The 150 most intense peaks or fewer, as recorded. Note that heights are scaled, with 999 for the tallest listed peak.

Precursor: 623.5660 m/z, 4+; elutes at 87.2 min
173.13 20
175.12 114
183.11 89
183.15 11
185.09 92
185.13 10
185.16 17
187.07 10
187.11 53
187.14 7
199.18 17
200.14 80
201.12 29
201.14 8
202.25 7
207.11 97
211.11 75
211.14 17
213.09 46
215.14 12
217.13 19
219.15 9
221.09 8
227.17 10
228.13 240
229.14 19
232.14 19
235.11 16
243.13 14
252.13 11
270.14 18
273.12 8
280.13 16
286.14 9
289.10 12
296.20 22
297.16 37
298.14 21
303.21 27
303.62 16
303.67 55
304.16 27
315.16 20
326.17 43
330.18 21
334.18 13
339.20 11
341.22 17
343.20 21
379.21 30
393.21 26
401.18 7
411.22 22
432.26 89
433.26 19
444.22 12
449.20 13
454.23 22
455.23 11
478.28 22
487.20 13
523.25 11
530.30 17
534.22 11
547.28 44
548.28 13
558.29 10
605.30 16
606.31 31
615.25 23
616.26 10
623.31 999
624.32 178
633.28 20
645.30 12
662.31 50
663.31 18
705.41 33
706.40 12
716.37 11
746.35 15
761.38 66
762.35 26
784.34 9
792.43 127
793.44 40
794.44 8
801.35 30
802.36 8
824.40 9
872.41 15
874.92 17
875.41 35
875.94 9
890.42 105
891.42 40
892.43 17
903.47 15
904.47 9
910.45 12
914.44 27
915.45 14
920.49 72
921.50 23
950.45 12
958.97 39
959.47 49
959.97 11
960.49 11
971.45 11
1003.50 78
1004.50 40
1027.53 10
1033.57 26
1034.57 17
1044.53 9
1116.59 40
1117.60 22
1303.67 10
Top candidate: LNISFPATGC[Carbamidomethyl]QK[Carboxymethyl]LIEVDDERK
Confidence in the match: likely, 70%
Runners-up: another sequence or form [unlikely, 30%]
Assigned peaks:
y2	303.21
y3	432.26
y4	547.28
y5	662.31
y6	761.38
y7	890.42
y8	1003.50
y9	1116.59
y13++	824.40
y14++	874.92
y15++	910.45
y16++	958.97
b2	228.13
b3	341.22
y7-H2O	872.41
y16-NH3++	950.45
b2-NH3	211.11
b4-NH3	411.22
b5-NH3	558.29
a2	200.14
PAT-H2O internal	252.13
PAT internal	270.14
NIS-H2O internal	297.16
NIS internal	315.16
PATGC[Carbamidomethyl] internal	487.20
PATGC[Carbamidomethyl]Q internal	615.25
a2 M+1	201.14
b2 M+1	229.14
y3 M+1	433.26
PATGC[Carbamidomethyl]Q internal M+1	616.26
y5 M+1	663.31
y7 M+1	891.42
y16++ M+1	959.47
y16++ M+2	959.97
y8 M+1	1004.50
y9 M+1	1117.60

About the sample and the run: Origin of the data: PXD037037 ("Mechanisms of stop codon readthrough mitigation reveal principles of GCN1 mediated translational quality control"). The study covers Caenorhabditis elegans and Homo sapiens. The proteins were cleaved with trypsin. Run on Q Exactive HF, fragmented with HCD.